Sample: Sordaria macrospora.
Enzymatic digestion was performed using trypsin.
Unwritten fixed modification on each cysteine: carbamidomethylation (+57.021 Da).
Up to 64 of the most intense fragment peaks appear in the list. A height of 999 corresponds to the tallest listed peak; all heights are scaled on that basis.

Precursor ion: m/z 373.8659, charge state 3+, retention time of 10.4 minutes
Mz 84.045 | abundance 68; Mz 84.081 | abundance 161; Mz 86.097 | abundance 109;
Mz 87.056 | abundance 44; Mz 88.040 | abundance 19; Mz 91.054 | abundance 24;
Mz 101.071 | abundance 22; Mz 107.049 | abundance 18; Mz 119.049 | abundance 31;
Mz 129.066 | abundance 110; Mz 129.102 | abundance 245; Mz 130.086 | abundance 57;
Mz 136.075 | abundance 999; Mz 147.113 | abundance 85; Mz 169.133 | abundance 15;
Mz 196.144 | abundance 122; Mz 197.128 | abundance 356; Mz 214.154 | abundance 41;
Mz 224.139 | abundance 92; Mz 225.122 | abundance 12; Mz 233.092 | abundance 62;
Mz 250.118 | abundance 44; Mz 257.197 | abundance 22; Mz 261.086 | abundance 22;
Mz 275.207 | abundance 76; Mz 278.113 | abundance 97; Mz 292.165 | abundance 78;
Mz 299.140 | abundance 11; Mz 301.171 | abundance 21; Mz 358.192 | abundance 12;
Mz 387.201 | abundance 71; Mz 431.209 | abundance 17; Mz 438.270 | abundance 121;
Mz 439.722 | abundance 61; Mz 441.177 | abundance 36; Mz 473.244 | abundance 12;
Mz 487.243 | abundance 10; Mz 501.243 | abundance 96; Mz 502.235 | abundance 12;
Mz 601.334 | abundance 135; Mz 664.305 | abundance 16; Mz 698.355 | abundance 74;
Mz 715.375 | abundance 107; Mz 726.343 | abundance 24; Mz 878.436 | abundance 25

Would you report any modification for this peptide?
Negative.

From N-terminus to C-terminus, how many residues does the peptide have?
Number of residues: 8.

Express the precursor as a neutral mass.
Subtract 1.00728 from the m/z and multiply the result by 3: 1118.576 Da.

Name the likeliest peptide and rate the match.
QIYNYYKK
Posterior probability: 99%
Next best: none in contention

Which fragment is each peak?
| m/z | ion |
|---|---|
| 136.08 | imm Y |
| 129.10 | y1-H2O |
| 84.08 | imm K-NH3 |
| 601.33 | y4 |
| 438.27 | y3 |
| 86.10 | imm L/I |
| 715.38 | y5 |
| 278.11 | internal-YN |
| 501.24 | b4-H2O |
| 224.14 | b2-H2O |
| 147.11 | y1 |
| 292.17 | internal-YK |
| 275.21 | y2 |
| 698.36 | y5-NH3 |
| 387.20 | b3-H2O |
| 84.05 | imm Q-NH3 |
| 439.72 | y6^2+ |
| 130.09 | y1-NH3 |
| 250.12 | internal-YN-CO |
| 87.06 | imm N |
| 214.15 | a2 |
| 441.18 | internal-YNY |
| 878.44 | y6 |
| 101.07 | a1 |
| 257.20 | y2-H2O |
| 301.17 | y4^2+ |
| 431.21 | y6-NH3^2+ |
| 664.31 | b5-H2O |
| 225.12 | b2-NH3 |
| 358.19 | y5^2+ |
| 487.24 | b7^2+ |

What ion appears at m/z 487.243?
The signal at m/z 487.243 is annotated b7^2+: the first 7 residues (QIYNYYK), charge 2+.